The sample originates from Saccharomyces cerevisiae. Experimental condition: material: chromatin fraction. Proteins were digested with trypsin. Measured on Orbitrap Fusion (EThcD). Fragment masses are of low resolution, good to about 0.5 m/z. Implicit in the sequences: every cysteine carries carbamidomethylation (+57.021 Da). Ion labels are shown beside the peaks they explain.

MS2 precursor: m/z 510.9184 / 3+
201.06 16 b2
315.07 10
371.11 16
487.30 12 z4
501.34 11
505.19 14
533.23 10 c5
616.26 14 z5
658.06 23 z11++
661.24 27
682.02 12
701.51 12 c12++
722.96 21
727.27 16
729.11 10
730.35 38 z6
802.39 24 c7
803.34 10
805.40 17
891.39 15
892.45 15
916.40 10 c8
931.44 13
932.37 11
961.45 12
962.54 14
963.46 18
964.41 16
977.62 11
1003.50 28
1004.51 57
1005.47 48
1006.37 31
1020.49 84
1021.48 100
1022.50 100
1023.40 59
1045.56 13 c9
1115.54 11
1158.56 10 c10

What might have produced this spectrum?
AEAEDLRNELENK
Confidence: 0.99

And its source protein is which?
Chaotic nuclear migration protein 67 (CNM67, P53865), residues 327 to 339.

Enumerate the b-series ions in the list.
b2.

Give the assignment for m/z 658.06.
m/z 658.06 is assigned as z11++, that is, the last 11 residues (AEDLRNELENK), charge 2+.